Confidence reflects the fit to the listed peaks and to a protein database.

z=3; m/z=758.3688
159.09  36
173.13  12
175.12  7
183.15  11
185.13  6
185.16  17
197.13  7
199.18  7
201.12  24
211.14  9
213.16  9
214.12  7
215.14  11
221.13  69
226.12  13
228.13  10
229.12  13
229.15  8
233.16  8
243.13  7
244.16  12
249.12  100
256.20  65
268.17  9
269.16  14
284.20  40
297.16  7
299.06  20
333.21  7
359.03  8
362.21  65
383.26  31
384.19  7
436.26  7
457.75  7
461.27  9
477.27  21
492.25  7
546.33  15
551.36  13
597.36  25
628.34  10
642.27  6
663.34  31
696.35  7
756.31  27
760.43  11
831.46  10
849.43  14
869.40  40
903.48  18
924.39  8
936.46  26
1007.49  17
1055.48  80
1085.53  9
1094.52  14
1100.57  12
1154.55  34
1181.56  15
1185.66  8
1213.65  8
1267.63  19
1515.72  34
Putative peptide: [+57.0215]-LLVVDYATC[+57.0215]SSASWWGSSVK
Reliability: 0.70
Not ruled out: none
Peaks accounted for:
159.09,immonium W
229.15,y2-NH3
256.20,a2
284.20,b2
333.21,y3
383.26,b3
477.27,y5
597.36,b5
663.34,y6
760.43,b6
831.46,b7
849.43,y7
936.46,y8
1007.49,y9
1094.52,y10
1181.56,y11

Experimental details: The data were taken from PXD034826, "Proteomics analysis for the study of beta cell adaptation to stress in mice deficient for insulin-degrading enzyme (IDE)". Derived from Mus musculus. Sample details: strain: NOD; material: pancreatic islets. Protease for the digest: trypsin. Measured on timsTOF. The peak lists were processed by MaxQuant, which moves fragments of known charge to their 1+ m/z.